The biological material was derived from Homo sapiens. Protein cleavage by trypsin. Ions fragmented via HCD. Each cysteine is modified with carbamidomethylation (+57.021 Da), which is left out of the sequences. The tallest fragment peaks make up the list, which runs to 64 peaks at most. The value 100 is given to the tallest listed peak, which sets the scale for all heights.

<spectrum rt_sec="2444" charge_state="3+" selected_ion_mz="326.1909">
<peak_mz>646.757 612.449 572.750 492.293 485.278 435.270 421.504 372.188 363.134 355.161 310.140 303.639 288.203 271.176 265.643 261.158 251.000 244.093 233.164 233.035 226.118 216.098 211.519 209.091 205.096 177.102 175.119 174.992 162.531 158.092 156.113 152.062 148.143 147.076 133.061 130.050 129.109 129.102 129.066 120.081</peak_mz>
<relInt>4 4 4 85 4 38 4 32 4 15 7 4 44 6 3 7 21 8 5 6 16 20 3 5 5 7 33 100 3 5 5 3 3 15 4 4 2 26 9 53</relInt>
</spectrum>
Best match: KNQ[Deamidated]LGFLR (prob. 0.65); alternatively KN[Deamidated]QLGFLR (prob. 0.35)
Neutral mass: 975.551 Da
Annotated peaks (first sequence): immonium F at 120.081; y(1)-NH3 at 158.092; y(1) at 175.119; int. GF-CO at 177.102; int. GF at 205.096; int. NQ[Deamidated]-CO at 216.098; b(2)-NH3 at 226.118; int. FL-CO at 233.164; int. NQ[Deamidated] at 244.093; int. FL at 261.158; y(2)-NH3 at 271.176; y(2) at 288.203; b(3)-NH3 at 355.161; b(3) at 372.188; y(3) at 435.270; y(4) at 492.293